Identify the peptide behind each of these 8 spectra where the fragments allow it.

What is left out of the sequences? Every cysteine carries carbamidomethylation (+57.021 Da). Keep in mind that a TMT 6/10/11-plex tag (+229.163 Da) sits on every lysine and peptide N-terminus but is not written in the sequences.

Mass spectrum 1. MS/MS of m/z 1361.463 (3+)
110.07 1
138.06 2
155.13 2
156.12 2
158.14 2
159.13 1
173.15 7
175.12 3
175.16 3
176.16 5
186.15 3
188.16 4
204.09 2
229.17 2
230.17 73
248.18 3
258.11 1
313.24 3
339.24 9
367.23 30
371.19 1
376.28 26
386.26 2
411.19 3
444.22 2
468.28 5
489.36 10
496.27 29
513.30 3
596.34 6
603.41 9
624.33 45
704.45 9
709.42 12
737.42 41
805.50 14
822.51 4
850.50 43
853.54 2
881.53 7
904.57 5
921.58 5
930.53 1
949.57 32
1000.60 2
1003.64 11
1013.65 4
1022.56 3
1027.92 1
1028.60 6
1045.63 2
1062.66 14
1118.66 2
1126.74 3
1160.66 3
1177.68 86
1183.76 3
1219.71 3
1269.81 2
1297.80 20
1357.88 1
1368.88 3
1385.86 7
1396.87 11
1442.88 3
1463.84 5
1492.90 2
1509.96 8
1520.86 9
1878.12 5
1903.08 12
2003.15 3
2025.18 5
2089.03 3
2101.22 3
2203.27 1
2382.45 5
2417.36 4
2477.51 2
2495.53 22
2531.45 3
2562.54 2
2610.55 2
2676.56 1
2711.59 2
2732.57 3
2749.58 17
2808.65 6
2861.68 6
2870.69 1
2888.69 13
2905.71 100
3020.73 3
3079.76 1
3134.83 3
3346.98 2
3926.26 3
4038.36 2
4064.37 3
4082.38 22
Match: HEQILVLDPPTDLKFKGPFTDVVTTNLK - 0.99
Protein: Vesicle-associated membrane protein-associated protein A (VAPA, Q9P0L0) | Protein positions: 11-38
Interpreted peaks:
- 110.07: imm. H
- 230.17: tag ion
- 258.11: int EQ
- 339.24: a1
- 367.23: b1
- 371.19: int EQI
- 376.28: y1
- 411.19: int DPPT
- 468.28: a2
- 489.36: y2
- 496.27: b2
- 596.34: a3
- 603.41: y3
- 624.33: b3
- 704.45: y4
- 709.42: a4
- 737.42: b4
- 805.50: y5
- 822.51: a5
- 850.50: b5
- 881.53: int PPTDLK
- 904.57: y6
- 921.58: a6
- 949.57: b6
- 1003.64: y7
- 1045.63: b7-NH3
- 1062.66: b7
- 1118.66: y8
- 1160.66: b8-NH3
- 1177.68: b8
- 1219.71: y9
- 1463.84: y11
- 1520.86: y12
- 1878.12: y13
- 2025.18: y14
- 2382.45: y15
- 2477.51: y16-H2O
- 2495.53: y16
- 2562.54: b16
- 2610.55: y17
- 2711.59: y18
- 2808.65: y19
- 2888.69: y20-NH3
- 2905.71: y20
- 3020.73: y21
- 3079.76: b21
- 4082.38: precursor

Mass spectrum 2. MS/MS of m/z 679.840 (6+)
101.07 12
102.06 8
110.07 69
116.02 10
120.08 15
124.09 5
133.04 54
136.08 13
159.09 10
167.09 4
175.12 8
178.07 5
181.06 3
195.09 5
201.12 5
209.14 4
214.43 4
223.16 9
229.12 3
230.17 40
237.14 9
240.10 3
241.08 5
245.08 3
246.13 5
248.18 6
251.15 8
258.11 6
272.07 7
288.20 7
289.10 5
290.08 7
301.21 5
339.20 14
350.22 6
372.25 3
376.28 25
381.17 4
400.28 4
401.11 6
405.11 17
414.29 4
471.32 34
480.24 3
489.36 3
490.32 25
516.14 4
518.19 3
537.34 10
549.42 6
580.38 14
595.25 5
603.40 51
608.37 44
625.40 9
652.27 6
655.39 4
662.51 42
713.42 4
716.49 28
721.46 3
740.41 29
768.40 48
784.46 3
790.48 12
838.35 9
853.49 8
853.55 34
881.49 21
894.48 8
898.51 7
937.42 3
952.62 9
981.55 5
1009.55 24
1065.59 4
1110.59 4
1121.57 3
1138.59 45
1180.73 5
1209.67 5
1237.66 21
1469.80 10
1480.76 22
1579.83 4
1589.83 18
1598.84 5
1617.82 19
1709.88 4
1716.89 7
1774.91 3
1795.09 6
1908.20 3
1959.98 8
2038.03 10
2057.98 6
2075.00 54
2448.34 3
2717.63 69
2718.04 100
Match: ALGHCLQEVWGHVGADDLCQECEDIVHILNK - 0.99
Protein: Pulmonary surfactant-associated protein B (SFTPB, P07988) | Protein positions: 51-81
Interpreted peaks:
- 101.07: imm. Q
- 102.06: imm. E
- 110.07: imm. H
- 133.04: imm. C(cam)
- 159.09: imm. W
- 167.09: int GH-CO
- 195.09: int GH
- 201.12: int EV-CO
- 209.14: int HV-CO
- 223.16: int HI-CO
- 229.12: int EV
- 230.17: tag ion
- 237.14: int HV
- 240.10: int QE-H2O
- 245.08: int ED
- 251.15: int HI
- 258.11: int QE
- 272.07: int EC-H2O
- 289.10: int CQ
- 290.08: int EC
- 301.21: b1
- 350.22: int IVH
- 376.28: y1
- 381.17: int WGH
- 405.11: int CED
- 414.29: b2
- 471.32: b3
- 480.24: int VWGH
- 490.32: y2
- 518.19: int CEDI
- 580.38: a4
- 603.40: y3
- 608.37: b4
- 655.39: y9++
- 716.49: y4
- 740.41: a5
- 768.40: b5
- 853.49: a6
- 853.55: y5
- 881.49: b6
- 952.62: y6
- 981.55: a7
- 1009.55: b7
- 1110.59: a8
- 1121.57: b8-NH3
- 1138.59: b8
- 1180.73: y8
- 1209.67: a9
- 1237.66: b9
- 1469.80: y10
- 1480.76: b11
- 1589.83: a12
- 1598.84: y11
- 1617.82: b12
- 1709.88: y12-NH3
- 1716.89: b13
- 1959.98: b16
- 2057.98: b17-NH3
- 2075.00: b17

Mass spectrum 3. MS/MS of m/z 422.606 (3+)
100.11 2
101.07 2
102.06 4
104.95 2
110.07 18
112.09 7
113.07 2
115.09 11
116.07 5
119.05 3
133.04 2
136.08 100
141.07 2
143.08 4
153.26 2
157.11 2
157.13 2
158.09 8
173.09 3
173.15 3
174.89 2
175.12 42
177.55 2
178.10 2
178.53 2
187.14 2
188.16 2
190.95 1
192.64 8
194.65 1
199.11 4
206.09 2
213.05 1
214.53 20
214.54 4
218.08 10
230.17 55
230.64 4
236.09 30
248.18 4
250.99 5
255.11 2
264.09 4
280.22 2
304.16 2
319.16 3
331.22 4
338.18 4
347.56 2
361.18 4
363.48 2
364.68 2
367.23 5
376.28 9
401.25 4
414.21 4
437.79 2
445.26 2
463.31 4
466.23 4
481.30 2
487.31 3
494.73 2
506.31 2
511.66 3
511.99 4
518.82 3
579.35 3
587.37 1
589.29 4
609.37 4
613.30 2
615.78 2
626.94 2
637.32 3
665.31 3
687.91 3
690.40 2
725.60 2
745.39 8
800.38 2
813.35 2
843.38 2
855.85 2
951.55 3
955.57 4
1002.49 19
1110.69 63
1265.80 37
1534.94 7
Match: not identified

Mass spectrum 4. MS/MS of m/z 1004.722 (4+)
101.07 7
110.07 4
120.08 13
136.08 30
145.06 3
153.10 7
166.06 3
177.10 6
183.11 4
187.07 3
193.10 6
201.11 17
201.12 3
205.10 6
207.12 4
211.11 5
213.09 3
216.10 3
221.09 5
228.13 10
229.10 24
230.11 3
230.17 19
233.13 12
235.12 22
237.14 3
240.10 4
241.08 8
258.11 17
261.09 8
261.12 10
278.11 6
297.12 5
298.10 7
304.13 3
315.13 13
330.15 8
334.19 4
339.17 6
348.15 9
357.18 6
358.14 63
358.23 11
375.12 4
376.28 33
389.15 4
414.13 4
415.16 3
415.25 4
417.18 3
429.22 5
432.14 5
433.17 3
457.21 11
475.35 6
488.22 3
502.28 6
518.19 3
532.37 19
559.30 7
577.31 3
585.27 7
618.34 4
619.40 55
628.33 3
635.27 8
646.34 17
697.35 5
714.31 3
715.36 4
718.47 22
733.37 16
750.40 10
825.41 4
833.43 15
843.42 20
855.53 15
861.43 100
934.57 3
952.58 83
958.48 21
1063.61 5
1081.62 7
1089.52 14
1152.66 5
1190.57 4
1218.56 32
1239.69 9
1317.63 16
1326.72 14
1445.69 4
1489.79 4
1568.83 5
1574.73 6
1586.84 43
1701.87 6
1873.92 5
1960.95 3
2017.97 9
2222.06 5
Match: QGSGSSQPMEVQEGYGFGSGDDPYSSAEPHVSGVK - 0.99
Protein: Transcription intermediary factor 1-beta (TRIM28, Q13263) | Protein positions: 435-469
Interpreted peaks:
- 101.07: imm. Q
- 110.07: imm. H
- 120.08: imm. F
- 136.08: imm. Y
- 145.06: int GS
- 177.10: int GF-CO
- 187.07: int EG
- 193.10: int GY-CO
- 201.11: int PM-CO
- 205.10: int GF
- 207.12: int PH-CO
- 213.09: int DP
- 216.10: int SQ
- 221.09: int GY
- 228.13: int VQ
- 229.10: int PM
- 230.11: int QE-CO
- 230.17: tag ion
- 233.13: int PY-CO
- 235.12: int PH
- 237.14: int HV
- 240.10: int QE-H2O
- 258.11: int QE
- 261.09: int ME
- 261.12: int PY
- 278.11: int GYG
- 297.12: int QEG-H2O
- 315.13: int QEG
- 330.15: int PYS-H2O
- 334.19: int PHV
- 339.17: int EVQ-H2O
- 348.15: int PYS
- 357.18: int EVQ
- 358.14: int PME
- 358.23: b1
- 375.12: int SGDD
- 376.28: y1
- 415.25: b2
- 457.21: int PMEV
- 475.35: y2
- 488.22: int MEVQ
- 502.28: b3
- 532.37: y3
- 559.30: b4
- 577.31: int PHVSGV
- 585.27: int PMEVQ
- 618.34: a5
- 619.40: y4
- 628.33: b5-H2O
- 635.27: int PYSSAE
- 646.34: b5
- 714.31: int PMEVQE
- 715.36: b6-H2O
- 718.47: y5
- 733.37: b6
- 833.43: a7
- 843.42: b7-H2O
- 855.53: y6
- 861.43: b7
- 934.57: y7-H2O
- 952.58: y7
- 958.48: b8
- 1063.61: y8-H2O
- 1081.62: y8
- 1089.52: b9
- 1152.66: y9
- 1190.57: a10
- 1218.56: b10
- 1239.69: y10
- 1317.63: b11
- 1326.72: y11
- 1445.69: b12
- 1489.79: y12
- 1568.83: y13-H2O
- 1574.73: b13
- 1586.84: y13
- 1701.87: y14
- 1873.92: y16
- 1960.95: y17
- 2017.97: y18
- 2222.06: y20

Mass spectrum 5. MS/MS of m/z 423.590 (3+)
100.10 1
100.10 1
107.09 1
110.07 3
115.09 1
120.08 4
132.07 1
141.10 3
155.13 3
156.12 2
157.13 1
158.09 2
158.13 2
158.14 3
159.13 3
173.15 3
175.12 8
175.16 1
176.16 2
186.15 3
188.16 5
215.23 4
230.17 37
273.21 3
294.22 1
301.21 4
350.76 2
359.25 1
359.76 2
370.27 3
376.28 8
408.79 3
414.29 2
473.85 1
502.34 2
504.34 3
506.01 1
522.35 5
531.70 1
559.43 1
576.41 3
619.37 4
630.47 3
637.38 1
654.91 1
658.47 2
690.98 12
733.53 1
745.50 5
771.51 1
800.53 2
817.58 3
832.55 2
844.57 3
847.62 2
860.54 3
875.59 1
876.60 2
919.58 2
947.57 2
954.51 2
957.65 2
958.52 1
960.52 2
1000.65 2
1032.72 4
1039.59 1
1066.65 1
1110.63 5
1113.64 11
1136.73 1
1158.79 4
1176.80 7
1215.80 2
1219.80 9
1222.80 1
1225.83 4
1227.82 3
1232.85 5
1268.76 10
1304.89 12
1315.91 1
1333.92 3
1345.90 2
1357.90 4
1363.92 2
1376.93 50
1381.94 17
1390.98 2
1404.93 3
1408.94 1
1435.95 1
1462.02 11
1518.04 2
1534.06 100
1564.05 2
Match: no peptide assigned

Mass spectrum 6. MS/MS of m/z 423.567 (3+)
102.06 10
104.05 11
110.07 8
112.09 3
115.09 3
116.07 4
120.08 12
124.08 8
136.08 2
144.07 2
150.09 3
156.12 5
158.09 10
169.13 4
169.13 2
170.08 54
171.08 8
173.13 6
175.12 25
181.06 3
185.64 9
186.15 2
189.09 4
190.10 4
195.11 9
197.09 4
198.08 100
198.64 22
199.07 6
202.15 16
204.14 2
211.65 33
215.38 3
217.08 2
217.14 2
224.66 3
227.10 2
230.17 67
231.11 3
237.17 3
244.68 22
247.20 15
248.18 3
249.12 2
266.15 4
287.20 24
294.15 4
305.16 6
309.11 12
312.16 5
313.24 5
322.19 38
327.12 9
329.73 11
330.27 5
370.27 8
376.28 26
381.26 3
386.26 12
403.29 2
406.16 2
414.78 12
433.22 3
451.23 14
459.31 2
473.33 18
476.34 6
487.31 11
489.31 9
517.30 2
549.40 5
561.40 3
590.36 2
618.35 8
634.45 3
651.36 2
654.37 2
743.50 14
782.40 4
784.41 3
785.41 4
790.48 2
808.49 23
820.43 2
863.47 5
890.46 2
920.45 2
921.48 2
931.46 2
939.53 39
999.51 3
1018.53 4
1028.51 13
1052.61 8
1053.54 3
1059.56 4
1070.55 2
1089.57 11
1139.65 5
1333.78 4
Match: unassigned

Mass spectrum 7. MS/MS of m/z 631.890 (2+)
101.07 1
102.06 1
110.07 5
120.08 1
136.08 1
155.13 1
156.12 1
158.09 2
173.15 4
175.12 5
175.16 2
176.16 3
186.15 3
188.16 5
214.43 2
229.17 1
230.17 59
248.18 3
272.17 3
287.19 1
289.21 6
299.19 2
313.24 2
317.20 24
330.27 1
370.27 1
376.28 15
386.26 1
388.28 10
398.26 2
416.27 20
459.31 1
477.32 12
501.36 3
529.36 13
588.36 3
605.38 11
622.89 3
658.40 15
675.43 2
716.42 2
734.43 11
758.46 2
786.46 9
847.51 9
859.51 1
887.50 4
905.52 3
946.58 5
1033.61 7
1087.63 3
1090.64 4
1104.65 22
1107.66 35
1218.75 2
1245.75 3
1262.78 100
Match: SVLEQTK - 0.99
Protein: Heat shock 70 kDa protein 4 (HSPA4, P34932) | Protein positions: 323-329
Interpreted peaks:
- 101.07: imm. Q
- 102.06: imm. E
- 230.17: tag ion
- 289.21: a1
- 317.20: b1
- 376.28: y1
- 388.28: a2
- 398.26: b2-H2O
- 416.27: b2
- 459.31: y2-H2O
- 477.32: y2
- 501.36: a3
- 529.36: b3
- 588.36: y3-NH3
- 605.38: y3
- 622.89: precursor-H2O++
- 658.40: b4
- 716.42: y4-H2O
- 734.43: y4
- 758.46: a5
- 786.46: b5
- 847.51: y5
- 859.51: a6
- 887.50: b6
- 946.58: y6
- 1262.78: precursor

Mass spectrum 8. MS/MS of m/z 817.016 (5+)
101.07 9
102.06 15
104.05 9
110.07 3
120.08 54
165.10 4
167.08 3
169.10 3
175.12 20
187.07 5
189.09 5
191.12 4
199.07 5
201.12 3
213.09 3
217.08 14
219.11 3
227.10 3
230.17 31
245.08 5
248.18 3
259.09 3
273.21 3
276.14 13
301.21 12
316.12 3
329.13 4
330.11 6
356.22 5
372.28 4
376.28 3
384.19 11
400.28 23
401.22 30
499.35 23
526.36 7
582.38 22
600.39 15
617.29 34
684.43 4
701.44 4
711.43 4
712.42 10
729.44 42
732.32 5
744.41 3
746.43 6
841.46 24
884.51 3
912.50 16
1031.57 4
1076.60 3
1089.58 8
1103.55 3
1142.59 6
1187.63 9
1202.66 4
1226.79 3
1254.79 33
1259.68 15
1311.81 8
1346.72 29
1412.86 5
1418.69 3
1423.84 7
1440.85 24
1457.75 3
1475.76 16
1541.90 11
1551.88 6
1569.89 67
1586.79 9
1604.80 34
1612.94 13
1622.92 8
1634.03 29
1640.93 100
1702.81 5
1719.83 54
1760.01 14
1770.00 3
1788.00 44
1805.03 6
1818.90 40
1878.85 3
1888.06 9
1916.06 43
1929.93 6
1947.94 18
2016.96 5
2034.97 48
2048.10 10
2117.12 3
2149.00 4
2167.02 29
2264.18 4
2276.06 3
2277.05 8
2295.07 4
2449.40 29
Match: AVVTEPAKGEEAFQMSEVDEESGLKDSEPER - 0.99
Protein: Zinc finger protein 638 (ZNF638, Q14966) | Protein positions: 1867-1897
Interpreted peaks:
- 101.07: imm. Q
- 102.06: imm. E
- 104.05: imm. M
- 120.08: imm. F
- 169.10: int PA
- 175.12: y1
- 187.07: int GE
- 189.09: int SE-CO
- 191.12: int AF-CO
- 199.07: int SE-H2O
- 201.12: int VT
- 217.08: int SE
- 219.11: int AF
- 227.10: int EP
- 230.17: tag ion
- 245.08: int DE
- 259.09: int EE
- 273.21: a1
- 276.14: int FQ
- 301.21: b1
- 316.12: int GEE
- 372.28: a2
- 384.19: y3-NH3
- 400.28: b2
- 401.22: y3
- 499.35: b3
- 526.36: int PAK
- 582.38: b4-H2O
- 600.39: b4
- 617.29: y5
- 701.44: a5
- 711.43: b5-H2O
- 712.42: b10-NH3++
- 729.44: b5
- 732.32: y6
- 841.46: int PAKGEE
- 1089.58: y7
- 1202.66: y8
- 1226.79: a8
- 1254.79: b8
- 1259.68: y9
- 1311.81: b9
- 1346.72: y10
- 1412.86: a10
- 1440.85: b10
- 1457.75: y11-H2O
- 1475.76: y11
- 1541.90: a11
- 1551.88: b11-H2O
- 1569.89: b11
- 1586.79: y12-H2O
- 1604.80: y12
- 1612.94: a12
- 1622.92: b12-H2O
- 1640.93: b12
- 1702.81: y13-NH3
- 1719.83: y13
- 1760.01: a13
- 1770.00: b13-H2O
- 1788.00: b13
- 1818.90: y14
- 1888.06: a14
- 1916.06: b14
- 1929.93: y15-H2O
- 1947.94: y15
- 2016.96: y16-H2O
- 2034.97: y16
- 2117.12: b16-NH3
- 2149.00: y17-NH3
- 2276.06: y18-H2O
- 2277.05: y18-NH3

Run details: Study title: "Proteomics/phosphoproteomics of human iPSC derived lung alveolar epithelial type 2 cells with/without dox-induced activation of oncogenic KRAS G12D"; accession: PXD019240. The analysed material came from Homo sapiens. The digesting enzyme was trypsin. The mass spectrometer used for acquisition was Q Exactive HF-X. Where isotope peaks gave a fragment's charge, it was converted to its singly charged m/z.